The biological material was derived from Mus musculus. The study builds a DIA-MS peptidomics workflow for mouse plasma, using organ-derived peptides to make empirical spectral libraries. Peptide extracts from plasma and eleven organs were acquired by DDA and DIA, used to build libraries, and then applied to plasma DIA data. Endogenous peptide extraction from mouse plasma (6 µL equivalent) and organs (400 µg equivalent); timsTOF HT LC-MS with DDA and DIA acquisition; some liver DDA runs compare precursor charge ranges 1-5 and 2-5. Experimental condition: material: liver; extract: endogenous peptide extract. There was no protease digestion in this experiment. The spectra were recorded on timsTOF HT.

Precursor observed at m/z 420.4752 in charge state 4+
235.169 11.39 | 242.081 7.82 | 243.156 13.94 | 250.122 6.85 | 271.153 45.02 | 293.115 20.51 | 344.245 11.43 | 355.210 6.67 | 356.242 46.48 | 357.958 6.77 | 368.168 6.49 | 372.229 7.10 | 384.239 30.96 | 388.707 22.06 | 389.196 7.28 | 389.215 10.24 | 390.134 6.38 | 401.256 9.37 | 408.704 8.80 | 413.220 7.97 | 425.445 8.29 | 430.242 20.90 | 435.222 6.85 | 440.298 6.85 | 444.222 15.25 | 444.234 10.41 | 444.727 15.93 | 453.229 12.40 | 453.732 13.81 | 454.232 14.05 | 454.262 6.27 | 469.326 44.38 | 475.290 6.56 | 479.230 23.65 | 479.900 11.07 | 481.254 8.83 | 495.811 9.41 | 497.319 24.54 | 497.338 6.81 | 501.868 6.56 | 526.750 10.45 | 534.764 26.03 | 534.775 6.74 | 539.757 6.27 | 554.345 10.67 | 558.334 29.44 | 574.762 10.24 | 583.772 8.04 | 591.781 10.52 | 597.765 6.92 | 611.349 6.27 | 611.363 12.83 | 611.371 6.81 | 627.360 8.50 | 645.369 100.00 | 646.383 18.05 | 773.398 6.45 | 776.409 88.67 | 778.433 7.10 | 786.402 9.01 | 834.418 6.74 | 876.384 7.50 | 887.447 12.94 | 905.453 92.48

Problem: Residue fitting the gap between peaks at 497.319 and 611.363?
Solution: The separation is 114.044, consistent with asparagine (N) at residue mass 114.043.

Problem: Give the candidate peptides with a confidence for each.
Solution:
#1 GGRLINYEMSKRPSA	0.99

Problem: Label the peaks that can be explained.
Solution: 243.156 a3, 271.153 b3, 293.115 internal-YE, 356.242 a4, 384.239 b4, 388.707 y7^2+, 413.220 y4-NH3, 430.242 y4, 440.298 internal-GRLI, 444.222 y8-H2O^2+, 444.727 y8-H2O^2+ M+1, 453.229 y8^2+, 453.732 y8^2+ M+1, 454.232 y8^2+ M+2, 469.326 a5, 497.319 b5, 534.764 y9^2+, 558.334 y5, 591.781 y10^2+, 611.363 b6, 627.360 y6-H2O, 645.369 y6, 776.409 y7, 786.402 b14-H2O^2+, 887.447 y8-H2O, 905.453 y8